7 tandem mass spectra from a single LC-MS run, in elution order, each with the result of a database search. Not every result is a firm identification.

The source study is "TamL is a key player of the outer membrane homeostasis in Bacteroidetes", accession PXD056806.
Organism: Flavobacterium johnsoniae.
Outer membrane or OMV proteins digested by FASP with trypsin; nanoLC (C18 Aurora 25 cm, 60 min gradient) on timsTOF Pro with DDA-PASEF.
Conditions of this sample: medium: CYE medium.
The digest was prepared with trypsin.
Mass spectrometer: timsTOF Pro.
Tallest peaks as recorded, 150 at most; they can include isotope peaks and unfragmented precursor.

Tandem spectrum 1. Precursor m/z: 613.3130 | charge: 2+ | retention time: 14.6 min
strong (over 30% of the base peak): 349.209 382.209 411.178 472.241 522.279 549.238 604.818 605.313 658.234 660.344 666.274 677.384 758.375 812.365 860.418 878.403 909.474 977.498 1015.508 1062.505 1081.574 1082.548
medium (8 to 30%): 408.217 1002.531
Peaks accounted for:
349.209	y3
977.498	y8
677.384	y6
549.238	b4
660.344	y6-NH3
1062.505	b9-NH3
Shortlist: {"TFYHQTVTTK": "90%"}

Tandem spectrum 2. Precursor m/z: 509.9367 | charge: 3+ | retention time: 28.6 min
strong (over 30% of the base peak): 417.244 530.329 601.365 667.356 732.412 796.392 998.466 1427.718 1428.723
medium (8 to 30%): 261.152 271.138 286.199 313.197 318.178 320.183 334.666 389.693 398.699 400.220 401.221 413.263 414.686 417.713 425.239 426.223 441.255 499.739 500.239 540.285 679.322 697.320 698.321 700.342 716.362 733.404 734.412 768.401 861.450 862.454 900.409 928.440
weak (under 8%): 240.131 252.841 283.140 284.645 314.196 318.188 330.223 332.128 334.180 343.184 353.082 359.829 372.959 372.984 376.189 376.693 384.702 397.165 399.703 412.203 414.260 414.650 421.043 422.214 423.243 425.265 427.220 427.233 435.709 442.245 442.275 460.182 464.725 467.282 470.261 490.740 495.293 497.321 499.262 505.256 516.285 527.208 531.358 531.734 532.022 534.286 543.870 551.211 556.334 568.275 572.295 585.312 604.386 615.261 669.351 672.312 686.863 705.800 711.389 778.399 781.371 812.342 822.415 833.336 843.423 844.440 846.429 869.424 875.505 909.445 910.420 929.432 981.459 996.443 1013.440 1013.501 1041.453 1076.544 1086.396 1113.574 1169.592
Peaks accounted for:
601.365	y6
417.244	y4
796.392	b7
530.329	y5
998.466	b9
732.412	y7
667.356	b6
318.178	y3
861.450	y8
441.255	b4
499.739	b9^2+
313.197	b3
398.699	b7^2+
400.220	y4-NH3
261.152	y2
862.454	y8 M+1
413.263	a4
271.138	int(VGN)
768.401	a7
389.693	b7-H2O^2+
334.180	b6^2+
490.740	b9-H2O^2+
910.420	b8-NH3
332.128	int(EMA)
423.243	b4-H2O
Shortlist: {"VGRQPEEMAIVGNK": "99%"}

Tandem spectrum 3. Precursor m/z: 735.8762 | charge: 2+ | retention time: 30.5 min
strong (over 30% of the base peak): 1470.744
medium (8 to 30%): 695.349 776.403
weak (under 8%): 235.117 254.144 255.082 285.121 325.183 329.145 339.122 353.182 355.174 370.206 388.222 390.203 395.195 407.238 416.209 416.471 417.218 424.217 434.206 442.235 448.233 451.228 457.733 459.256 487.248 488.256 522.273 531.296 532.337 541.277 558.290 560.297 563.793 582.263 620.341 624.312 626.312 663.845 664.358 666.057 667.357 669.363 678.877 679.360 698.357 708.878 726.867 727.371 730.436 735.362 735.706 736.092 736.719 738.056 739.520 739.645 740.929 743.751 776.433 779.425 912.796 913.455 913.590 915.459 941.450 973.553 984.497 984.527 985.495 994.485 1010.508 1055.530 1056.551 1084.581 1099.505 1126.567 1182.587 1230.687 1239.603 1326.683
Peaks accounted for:
1470.744	precursor
776.403	y8
695.349	b8
913.455	y9
1126.567	y12
487.248	b6
1055.530	y11
558.290	b7
563.793	y12^2+
663.845	y14^2+
448.233	y9-H2O^2+
620.341	y13^2+
726.867	precursor-H2O^2+
698.357	y15-H2O^2+
390.203	y4
984.497	y10
459.256	a6
416.209	b5
727.371	precursor-H2O^2+ M+1
1010.508	b11
541.277	b12^2+
679.360	y7
1182.587	b13
1239.603	b14
1326.683	y14
Shortlist: {"GSSLAAAHPFAATGGR": "90%"}

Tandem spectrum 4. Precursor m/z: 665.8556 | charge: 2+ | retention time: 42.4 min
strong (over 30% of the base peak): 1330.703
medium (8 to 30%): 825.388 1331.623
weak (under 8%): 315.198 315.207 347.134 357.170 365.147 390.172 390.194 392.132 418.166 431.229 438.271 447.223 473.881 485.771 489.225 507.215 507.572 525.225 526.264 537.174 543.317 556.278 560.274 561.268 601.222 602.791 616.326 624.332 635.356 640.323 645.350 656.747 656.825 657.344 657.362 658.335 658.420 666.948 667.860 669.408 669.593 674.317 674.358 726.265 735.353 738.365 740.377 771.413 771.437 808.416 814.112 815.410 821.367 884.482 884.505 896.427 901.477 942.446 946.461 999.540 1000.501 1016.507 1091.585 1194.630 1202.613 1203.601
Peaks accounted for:
1330.703	precursor
901.477	y8
657.344	precursor-NH3^2+
657.362	y6
447.223	y4
674.358	b6
640.323	y6-NH3
315.207	b3
1016.507	y9
771.413	b7
1202.613	y11
561.268	b5
884.482	b8
Shortlist: {"KSVDMLPLNADK": "90%"}

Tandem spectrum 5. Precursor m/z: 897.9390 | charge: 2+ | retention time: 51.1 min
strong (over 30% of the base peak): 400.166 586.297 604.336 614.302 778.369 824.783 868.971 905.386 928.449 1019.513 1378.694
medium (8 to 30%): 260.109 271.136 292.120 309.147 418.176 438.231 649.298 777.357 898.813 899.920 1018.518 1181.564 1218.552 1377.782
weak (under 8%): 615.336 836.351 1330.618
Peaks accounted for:
586.297	a6
604.336	y5
614.302	b6
400.166	b4-H2O
777.357	b7
418.176	b4
1181.564	y10
1018.518	y9
Shortlist: {"SAMQPVYPSTETLTNR": "90%"}

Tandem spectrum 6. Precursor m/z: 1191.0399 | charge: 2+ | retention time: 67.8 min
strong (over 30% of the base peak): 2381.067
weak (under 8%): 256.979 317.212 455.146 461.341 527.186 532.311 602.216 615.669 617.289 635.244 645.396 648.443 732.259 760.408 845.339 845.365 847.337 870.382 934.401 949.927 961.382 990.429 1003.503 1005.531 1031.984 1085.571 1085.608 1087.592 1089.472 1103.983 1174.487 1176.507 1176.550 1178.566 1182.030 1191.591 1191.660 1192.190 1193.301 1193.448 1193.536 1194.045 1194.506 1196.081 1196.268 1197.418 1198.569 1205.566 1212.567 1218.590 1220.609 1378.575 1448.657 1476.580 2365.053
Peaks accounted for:
2381.067	precursor
1182.030	precursor-H2O^2+
455.146	b5-NH3
645.396	y6
732.259	b8-NH3
1205.566	y12
845.339	b9-NH3
635.244	b6
532.311	y5
990.429	b11
1176.507	b12
760.408	y7
1089.472	y22-H2O^2+
1378.575	b14
1448.657	y14
1003.503	y10
1476.580	b15-NH3
Shortlist: {"QGNGDYGGIAGWSDDGADITNAVK": "60%"}

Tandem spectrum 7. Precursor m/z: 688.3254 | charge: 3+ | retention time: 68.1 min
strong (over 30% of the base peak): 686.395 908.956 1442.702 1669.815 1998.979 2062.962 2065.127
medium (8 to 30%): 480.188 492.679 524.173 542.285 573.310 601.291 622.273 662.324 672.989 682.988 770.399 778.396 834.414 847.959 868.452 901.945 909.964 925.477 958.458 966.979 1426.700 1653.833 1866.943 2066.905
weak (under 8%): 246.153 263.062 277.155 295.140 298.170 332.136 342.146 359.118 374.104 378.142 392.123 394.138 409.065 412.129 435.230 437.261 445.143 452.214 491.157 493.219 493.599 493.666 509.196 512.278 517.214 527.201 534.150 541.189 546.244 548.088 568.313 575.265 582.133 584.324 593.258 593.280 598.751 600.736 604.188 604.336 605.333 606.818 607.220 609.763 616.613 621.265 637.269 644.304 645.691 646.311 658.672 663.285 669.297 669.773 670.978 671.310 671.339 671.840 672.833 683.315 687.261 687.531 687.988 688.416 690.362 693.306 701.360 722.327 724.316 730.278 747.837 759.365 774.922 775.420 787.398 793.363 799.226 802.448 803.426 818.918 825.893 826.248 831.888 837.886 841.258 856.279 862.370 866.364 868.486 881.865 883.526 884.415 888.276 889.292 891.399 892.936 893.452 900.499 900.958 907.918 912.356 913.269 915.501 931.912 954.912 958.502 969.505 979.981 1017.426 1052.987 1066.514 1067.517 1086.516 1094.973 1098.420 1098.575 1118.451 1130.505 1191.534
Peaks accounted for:
2062.962	precursor
1442.702	y12
1669.815	y14
908.956	y15^2+
686.395	y6
778.396	y13^2+
542.285	y9^2+
573.310	y5
662.324	y11-H2O^2+
394.138	b3
246.153	y2
621.265	b5
671.339	y11^2+
606.818	y10^2+
671.840	y11^2+ M+1
491.157	b4-NH3
722.327	b6
Shortlist: {"MDFNLTEEHLM[Oxidation]IQQAAR": "99%"}